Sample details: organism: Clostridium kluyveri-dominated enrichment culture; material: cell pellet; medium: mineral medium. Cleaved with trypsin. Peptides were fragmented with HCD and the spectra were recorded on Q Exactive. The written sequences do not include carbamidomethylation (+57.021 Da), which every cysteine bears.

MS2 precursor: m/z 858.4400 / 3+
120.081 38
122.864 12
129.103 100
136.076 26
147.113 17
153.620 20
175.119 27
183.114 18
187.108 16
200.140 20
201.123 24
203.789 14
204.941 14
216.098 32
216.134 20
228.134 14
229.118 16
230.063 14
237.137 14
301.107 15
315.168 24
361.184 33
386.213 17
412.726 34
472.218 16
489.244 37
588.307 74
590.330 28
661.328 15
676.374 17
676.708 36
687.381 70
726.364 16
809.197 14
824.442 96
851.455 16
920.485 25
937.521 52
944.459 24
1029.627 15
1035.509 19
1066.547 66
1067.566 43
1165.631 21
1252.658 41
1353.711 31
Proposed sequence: KSQVFSTAADGQTSVEIHVVQGER [firm]
Modifications: none | Precursor mass error: +3.9 ppm | Cleavages seen: 14 of 23 | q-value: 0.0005 | Precursor neutral mass: 2572.298 Da | Order not shown by the fragments: K1-S2, Q3-F5, S6-A9, G11-Q12, V15-E16, G22-E23
Explained peaks:
120.081: F immonium
175.119: y1
187.108: int SV
200.140: int QV-CO
201.123: int VE-CO
216.098: int SQ
216.134: b2
228.134: int QV
229.118: int VE
237.137: int HV
315.168: int SQV
361.184: y3
412.726: y7++
472.218: y4-NH3
489.244: y4
588.307: y5
590.330: b5
661.328: b13++
687.381: y6
824.442: y7
920.485: b9
937.521: y8
1035.509: b10
1165.631: y10
1252.658: y11
1353.711: y12